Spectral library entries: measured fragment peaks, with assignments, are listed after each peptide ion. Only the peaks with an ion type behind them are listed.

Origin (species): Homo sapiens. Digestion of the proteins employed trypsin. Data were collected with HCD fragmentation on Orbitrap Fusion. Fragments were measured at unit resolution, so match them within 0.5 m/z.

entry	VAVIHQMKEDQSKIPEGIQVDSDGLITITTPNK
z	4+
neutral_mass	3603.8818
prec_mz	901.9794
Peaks
129.06 <366> y_1-H2O
171.05 <179> b_2
244.12 <378> y_2-NH3
270.15 <182> b_3
358.21 <875> y_3
359.19 <230> y_3 isotope
459.27 <407> y_4
460.25 <159> y_4 isotope
560.31 <379> y_5
673.44 <333> y_6
674.28 <138> y_6 isotope
744.45 <191> b_20^3
774.42 <1000> y_7
775.48 <343> y_7 isotope
804.58 <350> b_14^2
869.15 <341> b_24^3
887.59 <870> y_8
888.51 <348> y_8 isotope
1056.43 <247> y_20^2
1057.66 <346> y_10
1066.73 <326> b_19^2
1116.42 <316> b_20^2
1151.68 <156> b_10
1259.72 <156> y_12
1303.28 <351> b_24^2
1360.10 <273> b_25^2
1374.73 <186> y_13
Match confidence: confident, 99%

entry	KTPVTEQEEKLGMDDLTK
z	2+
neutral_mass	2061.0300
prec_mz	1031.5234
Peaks
129.15 <273> y_1-H2O
147.16 <91> y_1
212.07 <114> b_2-H2O
230.10 <142> b_2
248.21 <150> y_2
361.21 <109> y_3
409.28 <68> b_4-NH3
476.26 <88> y_4
509.32 <69> b_5-H2O
510.33 <79> b_5-NH3
527.30 <71> b_5
591.30 <73> y_5
638.34 <81> b_6-H2O
656.40 <146> b_6
756.36 <86> a_7
779.35 <218> y_7
780.34 <71> y_7 isotope
784.53 <87> b_7
819.13 <159> y_14^2
892.50 <162> y_8
917.19 <1000> y_16^2
958.52 <130> b_17^2 or y_17-H2O^2
1149.55 <163> y_10
1170.50 <91> b_10
1278.72 <77> y_11
1535.81 <103> y_13
1636.78 <96> y_14
1637.79 <64> y_14 isotope
Match confidence: confident, 99%

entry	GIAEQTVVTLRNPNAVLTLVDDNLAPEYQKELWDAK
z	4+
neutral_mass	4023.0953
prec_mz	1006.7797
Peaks
129.28 <94> y_1-H2O
143.22 <582> a_2
147.25 <103> y_1
171.28 <411> b_2
201.23 <354> y_2-NH3
218.32 <419> y_2
242.29 <330> b_3
333.29 <179> y_3
343.36 <167> a_4
371.32 <216> b_4
499.39 <115> b_5
519.43 <159> y_4
582.44 <100> b_6-H2O
632.47 <119> y_5
681.53 <194> b_7-H2O
699.37 <148> b_7
703.96 <311> y_11^2
832.77 <101> b_16^2
853.22 <210> y_14^2
889.52 <133> y_7
910.77 <219> y_15^2
1017.79 <495> y_8 or y_17^2
1074.37 <329> y_18^2
1076.54 <497> y_28^3
1109.70 <1000> y_29^3
1124.84 <545> y_19^2
1142.63 <473> y_30^3
1219.00 <334> y_32^3
1261.77 <213> y_33^3
1285.56 <223> y_34^3
1406.67 <845> y_11
1407.66 <651> y_11 isotope
Match confidence: confident, 99%

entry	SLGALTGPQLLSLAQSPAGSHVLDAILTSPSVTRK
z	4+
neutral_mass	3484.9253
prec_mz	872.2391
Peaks
129.16 <163> y_1-H2O
173.18 <336> a_2
201.22 <231> b_2
258.18 <344> b_3
311.24 <145> b_4-H2O
329.26 <325> b_4
344.36 <169> y_6^2
414.28 <111> a_5
424.35 <140> b_5-H2O
442.36 <161> b_5
525.33 <115> b_6-H2O
543.37 <103> b_6
582.44 <95> b_7-H2O
650.54 <111> y_19^3
679.63 <130> y_20^3
687.48 <390> y_6
688.48 <146> y_6 isotope
774.50 <246> y_7
775.43 <92> y_7 isotope
819.15 <102> y_15^2
825.47 <93> b_9
875.52 <323> y_8
876.47 <192> y_8 isotope
891.24 <95> y_17^2
975.30 <1000> y_19^2
988.58 <270> y_9
989.61 <174> y_9 isotope
1018.79 <591> y_20^2
1082.70 <331> y_21^2
1118.37 <632> y_22^2
1120.65 <193> b_12-H2O
1174.80 <262> y_23^2
1218.30 <667> y_24^2
1274.90 <352> y_25^2
Match confidence: confident, 99%

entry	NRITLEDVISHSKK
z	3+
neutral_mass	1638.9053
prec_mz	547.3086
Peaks
129.09 <1000> y_1-H2O
136.10 <526> b_2^2
147.08 <696> y_1
350.29 <241> y_6^2
362.30 <166> y_3
384.23 <162> b_3
399.93 <254> y_7^2
485.31 <269> b_4
499.40 <248> y_4
541.58 <311> prec-H2O^3
586.35 <528> y_5
699.43 <548> y_6
727.39 <177> b_6
747.62 <151> b_13^2
842.43 <732> b_7
843.41 <425> b_7 isotope
941.55 <365> b_8
942.49 <201> b_8 isotope
1042.58 <60> y_9
1054.63 <66> b_9
1055.51 <37> b_9 isotope
1113.61 <22> a_10
1141.64 <59> b_10
1155.61 <53> y_10
1156.57 <43> y_10 isotope
Match confidence: confident, 99%